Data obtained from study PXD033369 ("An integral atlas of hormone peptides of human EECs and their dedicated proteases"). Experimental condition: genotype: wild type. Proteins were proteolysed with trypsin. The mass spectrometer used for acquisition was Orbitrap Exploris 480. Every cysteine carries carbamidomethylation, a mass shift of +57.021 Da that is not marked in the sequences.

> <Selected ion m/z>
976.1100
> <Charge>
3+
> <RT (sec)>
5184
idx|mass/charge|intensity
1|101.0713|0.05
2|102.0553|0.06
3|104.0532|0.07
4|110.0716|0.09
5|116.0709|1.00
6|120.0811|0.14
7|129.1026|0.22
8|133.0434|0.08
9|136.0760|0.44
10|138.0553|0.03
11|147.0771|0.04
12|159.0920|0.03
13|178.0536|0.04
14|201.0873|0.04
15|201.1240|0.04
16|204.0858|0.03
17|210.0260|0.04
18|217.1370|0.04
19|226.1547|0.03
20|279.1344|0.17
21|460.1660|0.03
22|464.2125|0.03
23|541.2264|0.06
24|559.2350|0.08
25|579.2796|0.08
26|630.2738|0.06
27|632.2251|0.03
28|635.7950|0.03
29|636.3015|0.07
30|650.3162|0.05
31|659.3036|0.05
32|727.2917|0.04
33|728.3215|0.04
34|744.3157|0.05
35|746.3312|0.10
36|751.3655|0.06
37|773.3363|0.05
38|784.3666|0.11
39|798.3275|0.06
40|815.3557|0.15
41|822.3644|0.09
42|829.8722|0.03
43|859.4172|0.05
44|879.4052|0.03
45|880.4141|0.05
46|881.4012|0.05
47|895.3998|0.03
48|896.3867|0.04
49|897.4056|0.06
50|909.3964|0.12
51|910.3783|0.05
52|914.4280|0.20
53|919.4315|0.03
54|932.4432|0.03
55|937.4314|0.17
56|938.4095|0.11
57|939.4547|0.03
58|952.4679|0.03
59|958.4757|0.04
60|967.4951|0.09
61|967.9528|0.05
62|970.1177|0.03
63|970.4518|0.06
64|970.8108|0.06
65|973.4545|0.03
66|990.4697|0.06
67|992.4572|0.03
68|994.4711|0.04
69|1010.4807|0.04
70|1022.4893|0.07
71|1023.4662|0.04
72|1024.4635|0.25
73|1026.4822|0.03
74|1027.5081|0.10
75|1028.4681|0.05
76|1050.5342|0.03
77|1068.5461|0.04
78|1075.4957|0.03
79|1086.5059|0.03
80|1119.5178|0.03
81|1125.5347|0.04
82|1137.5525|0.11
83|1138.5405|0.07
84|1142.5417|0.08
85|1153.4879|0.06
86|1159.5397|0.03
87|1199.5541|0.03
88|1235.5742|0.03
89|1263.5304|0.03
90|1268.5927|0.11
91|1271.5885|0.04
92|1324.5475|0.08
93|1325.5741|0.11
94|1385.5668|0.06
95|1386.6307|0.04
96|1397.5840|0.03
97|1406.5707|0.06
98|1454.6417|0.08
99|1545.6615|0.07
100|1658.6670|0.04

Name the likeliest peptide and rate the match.
1. AEGSDVANAVLDGADCIMLSGETAKGDYP - confident

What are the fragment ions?
| m/z | ion |
|---|---|
| 116.0709 | y1 |
| 279.1344 | y2 |
| 579.2796 | y5 |
| 650.3162 | y6 |
| 751.3655 | y7 |
| 880.4141 | y8 |
| 937.4314 | y9 |
| 1024.4635 | y10 |
| 1137.5525 | y11 |
| 1268.5927 | y12 |
| 201.0873 | b2 |
| 460.1660 | b5 |
| 559.2350 | b6 |
| 630.2738 | b7 |
| 744.3157 | b8 |
| 815.3557 | b9 |
| 914.4280 | b10 |
| 1027.5081 | b11 |
| 1142.5417 | b12 |
| 1199.5541 | b13 |
| 1545.6615 | b16 |
| 919.4315 | y9-H2O |
| 541.2264 | b6-H2O |
| 727.2917 | b8-NH3 |
| 798.3275 | b9-NH3 |
| 897.4056 | b10-NH3 |
| 1010.4807 | b11-NH3 |
| 970.1177 | prec-H2O+++ |
| 201.1240 | internal LS |
| 464.2125 | internal KGDY |
| 102.0553 | imm. E |
| 104.0532 | imm. M |
| 133.0434 | imm. C(cam) |
| 136.0760 | imm. Y |
| 970.4518 | prec-H2O+++ 13C |